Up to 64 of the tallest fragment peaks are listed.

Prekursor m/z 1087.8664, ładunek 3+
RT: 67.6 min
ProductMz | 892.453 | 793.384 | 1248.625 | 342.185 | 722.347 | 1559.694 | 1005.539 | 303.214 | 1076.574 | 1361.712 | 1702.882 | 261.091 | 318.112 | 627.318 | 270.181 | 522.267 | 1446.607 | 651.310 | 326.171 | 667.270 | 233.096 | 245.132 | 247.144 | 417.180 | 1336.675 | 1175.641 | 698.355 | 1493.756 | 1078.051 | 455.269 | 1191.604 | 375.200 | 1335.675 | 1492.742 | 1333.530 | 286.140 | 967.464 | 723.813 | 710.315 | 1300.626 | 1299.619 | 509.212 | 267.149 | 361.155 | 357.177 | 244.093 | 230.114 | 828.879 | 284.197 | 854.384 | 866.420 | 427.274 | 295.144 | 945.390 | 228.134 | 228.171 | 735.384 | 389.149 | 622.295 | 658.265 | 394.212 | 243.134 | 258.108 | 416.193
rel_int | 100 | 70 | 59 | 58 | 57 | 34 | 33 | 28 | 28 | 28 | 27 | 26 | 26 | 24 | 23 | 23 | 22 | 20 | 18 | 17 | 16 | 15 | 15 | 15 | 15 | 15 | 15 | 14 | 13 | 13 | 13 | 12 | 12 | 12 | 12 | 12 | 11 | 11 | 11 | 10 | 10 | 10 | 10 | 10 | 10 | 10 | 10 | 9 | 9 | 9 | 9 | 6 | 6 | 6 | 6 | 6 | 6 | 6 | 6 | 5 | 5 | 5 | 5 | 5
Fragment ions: y3 +AER (375.200), y4 +F (522.267), y5 +E (651.310), y6 +A (722.347), y7 +A (793.384), y8 +V (892.453), y9 +I (1005.539), y10 +A (1076.574), y11 +D (1191.604), y12 +G (1248.625), y13 +L (1361.712), y14 +M (1492.742), y16 +PI (1702.882), b2 +ME (261.091), b3 +G (318.112), b4 +A (389.149), b14 (1333.530), b14²⁺ (667.270), b15 +I (1446.607), b15²⁺ (723.813), b16 +I (1559.694), b17²⁺ +P (828.879), b14-H2O²⁺ (658.265), a2 (233.096), a4 (361.155), int GAD (244.093), int IM (245.132), int EGA (258.108), int AIV (284.197), int LGD (286.140), int PIM (342.185), int LGDA (357.177), int MLGD (417.180), int IPIM (455.269), int PIMLGD (627.318), y14+i (1493.756)
Sequence: MEGAGFTMGGADHAIIPIMLGDAIVAAEFAER
Posterior probability: 0.99
Next best: none
Molecular formula: C143H225N37O44S3
Precursor mass error: +3.2 ppm
Share of listed intensity explained: 74%
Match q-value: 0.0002
Taxon: Vibrio anguillarum
Precursor neutral mass: 3260.577 Da
Order not shown by the fragments: M1-E2, G5-A14, A30-R32

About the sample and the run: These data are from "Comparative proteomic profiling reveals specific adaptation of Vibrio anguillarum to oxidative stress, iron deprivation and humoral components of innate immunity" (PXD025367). Organism of origin: Vibrio anguillarum. Peptides were produced with trypsin as the protease. The mass spectrometer used was Q Exactive, with HCD as the fragmentation method.